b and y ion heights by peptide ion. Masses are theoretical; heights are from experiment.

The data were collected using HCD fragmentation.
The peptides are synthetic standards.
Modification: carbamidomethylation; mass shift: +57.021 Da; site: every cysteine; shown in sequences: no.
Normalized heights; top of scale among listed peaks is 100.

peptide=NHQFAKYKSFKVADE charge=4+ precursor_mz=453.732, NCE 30
{148.060, 100} y1
{252.109, 40} b2
{263.087, 17} y2
{380.168, 16} b3
{429.231, 3} y11^3+
{445.219, 16} b7^2+
{460.579, 8} b11^3+
{478.254, 3} y12^3+
{493.602, 10} b12^3+
{509.267, 12} b8^2+
{517.281, 25} b13^3+
{520.940, 9} y13^3+
{527.236, 12} b4
{555.623, 36} b14^3+
{561.288, 13} y5
{566.626, 8} y14^3+
{598.273, 10} b5
{607.824, 7} y10^2+
{626.317, 5} b10^2+
{643.343, 5} y11^2+
{690.365, 8} b11^2+
{708.356, 6} y6
{726.368, 7} b6
{795.388, 4} y7

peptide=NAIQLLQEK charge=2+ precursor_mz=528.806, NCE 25
{147.113, 5} y1
{186.087, 62} b2
{276.155, 8} y2
{299.171, 62} b3
{379.724, 4} y6^2+
{404.214, 16} y3
{427.230, 8} b4
{436.266, 30} y7^2+
{471.785, 4} y8^2+
{517.298, 27} y4
{540.314, 9} b5
{630.382, 42} y5
{653.398, 4} b6
{758.441, 100} y6
{871.525, 65} y7
{910.499, 2} b8
{942.562, 4} y8

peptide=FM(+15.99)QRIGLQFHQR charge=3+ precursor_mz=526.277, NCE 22
{175.119, 11} y1
{220.622, 11} y3^2+
{294.156, 14} y4^2+
{295.111, 21} b2
{303.178, 21} y2
{346.681, 7} b5^2+
{358.185, 11} y5^2+
{375.192, 7} b6^2+
{414.727, 7} y6^2+
{431.734, 11} b7^2+
{440.236, 36} y3
{443.238, 7} y7^2+
{495.763, 43} b8^2+
{569.297, 18} b9^2+
{587.305, 46} y4
{637.827, 21} b10^2+
{641.860, 100} y10^2+
{701.856, 7} b11^2+
{715.363, 46} y5
{749.376, 11} b6
{862.460, 14} b7
{885.469, 7} y7
{990.519, 7} b8

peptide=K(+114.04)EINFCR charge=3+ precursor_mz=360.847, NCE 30
{175.119, 50} y1
{241.613, 8} y3^2+
{335.150, 55} y2
{372.188, 33} b2
{482.218, 71} y3
{485.272, 15} b3
{596.261, 100} y4
{599.315, 3} b4
{709.345, 11} y5
{838.388, 4} y6

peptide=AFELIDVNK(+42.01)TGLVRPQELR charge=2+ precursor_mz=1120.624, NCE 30
{175.119, 19} y1
{219.113, 11} b2
{288.203, 33} y2
{348.155, 16} b3
{461.239, 12} b4
{574.324, 5} b5
{642.357, 21} y5
{669.896, 2} y11^2+
{689.350, 2} b6
{726.918, 2} y12^2+
{776.452, 100} y13^2+
{788.419, 4} b7
{833.965, 5} y14^2+
{947.049, 10} y16^2+
{1598.890, 5} b14
{1953.044, 2} b17

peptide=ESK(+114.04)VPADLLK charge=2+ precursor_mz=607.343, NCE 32
{147.113, 8} y1
{260.197, 5} y2
{373.281, 6} y3
{459.220, 7} b3
{488.308, 3} y4
{499.306, 3} y8^2+
{542.822, 2} y9^2+
{558.288, 3} b4
{559.345, 3} y5
{656.398, 100} y6
{755.466, 23} y7
{954.489, 1} b8
{997.604, 2} y8

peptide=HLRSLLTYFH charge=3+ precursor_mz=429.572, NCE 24
{156.077, 100} y1
{247.645, 4} b4^2+
{251.150, 3} b2
{303.145, 11} y2
{304.187, 9} b5^2+
{360.729, 22} b6^2+
{411.253, 26} b7^2+
{466.208, 7} y3
{492.785, 41} b8^2+
{518.782, 8} y8^2+
{566.319, 25} b9^2+
{567.256, 16} y4
{575.324, 40} y9^2+
{607.367, 7} b5
{680.340, 4} y5
{720.452, 5} b6
{821.499, 10} b7
{984.562, 17} b8